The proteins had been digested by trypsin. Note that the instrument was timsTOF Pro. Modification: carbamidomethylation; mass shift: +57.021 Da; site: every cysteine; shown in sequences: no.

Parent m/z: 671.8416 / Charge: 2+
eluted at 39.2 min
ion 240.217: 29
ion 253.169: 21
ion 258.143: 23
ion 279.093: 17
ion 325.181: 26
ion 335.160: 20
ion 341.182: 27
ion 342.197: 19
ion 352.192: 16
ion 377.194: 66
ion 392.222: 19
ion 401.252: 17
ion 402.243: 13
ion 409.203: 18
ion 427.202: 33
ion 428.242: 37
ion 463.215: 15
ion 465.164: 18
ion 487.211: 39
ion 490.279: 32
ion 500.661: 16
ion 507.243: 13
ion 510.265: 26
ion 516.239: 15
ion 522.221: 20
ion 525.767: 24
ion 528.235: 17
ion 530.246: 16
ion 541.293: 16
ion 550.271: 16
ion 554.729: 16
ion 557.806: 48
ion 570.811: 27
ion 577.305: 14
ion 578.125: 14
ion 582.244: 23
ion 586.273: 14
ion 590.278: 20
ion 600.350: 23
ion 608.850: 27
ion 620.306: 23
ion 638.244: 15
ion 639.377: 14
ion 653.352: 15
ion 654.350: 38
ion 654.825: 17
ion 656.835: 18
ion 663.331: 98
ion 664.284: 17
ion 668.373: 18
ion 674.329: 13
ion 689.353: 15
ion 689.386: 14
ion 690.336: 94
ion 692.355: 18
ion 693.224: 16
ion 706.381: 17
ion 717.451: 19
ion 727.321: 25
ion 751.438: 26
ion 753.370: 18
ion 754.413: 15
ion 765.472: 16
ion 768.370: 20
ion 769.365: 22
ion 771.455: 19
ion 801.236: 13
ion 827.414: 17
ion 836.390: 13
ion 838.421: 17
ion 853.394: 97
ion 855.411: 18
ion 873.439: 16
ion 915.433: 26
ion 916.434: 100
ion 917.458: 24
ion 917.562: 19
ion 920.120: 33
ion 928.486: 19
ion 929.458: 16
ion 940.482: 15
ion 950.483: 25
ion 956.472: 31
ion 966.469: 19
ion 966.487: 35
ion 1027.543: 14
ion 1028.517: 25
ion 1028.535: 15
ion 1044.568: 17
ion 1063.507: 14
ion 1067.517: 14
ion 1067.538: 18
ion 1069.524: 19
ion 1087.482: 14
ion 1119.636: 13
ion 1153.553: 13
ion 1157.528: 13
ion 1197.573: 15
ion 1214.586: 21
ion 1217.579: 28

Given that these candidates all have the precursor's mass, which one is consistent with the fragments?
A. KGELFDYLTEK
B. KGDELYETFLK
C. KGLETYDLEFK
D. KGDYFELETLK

A, that is, KGELFDYLTEK. Series b and y, matched ions: 12 for A, 1 for B, 4 for C and 4 for D.

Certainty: 99%
Fragment annotation: 258.143 -> y2-H2O, 377.194 -> y3, 427.202 -> b7^2+, 428.242 -> b4, 490.279 -> y4, 507.243 -> internal YLTE, 525.767 -> b9-NH3^2+, 590.278 -> b10-NH3^2+, 653.352 -> y5, 663.331 -> p-NH3^2+, 690.336 -> b6, 768.370 -> y6, 836.390 -> b7-NH3, 853.394 -> b7, 915.433 -> y7, 966.487 -> b8, 1028.535 -> y8, 1067.538 -> b9, 1197.573 -> y10-NH3, 1214.586 -> y10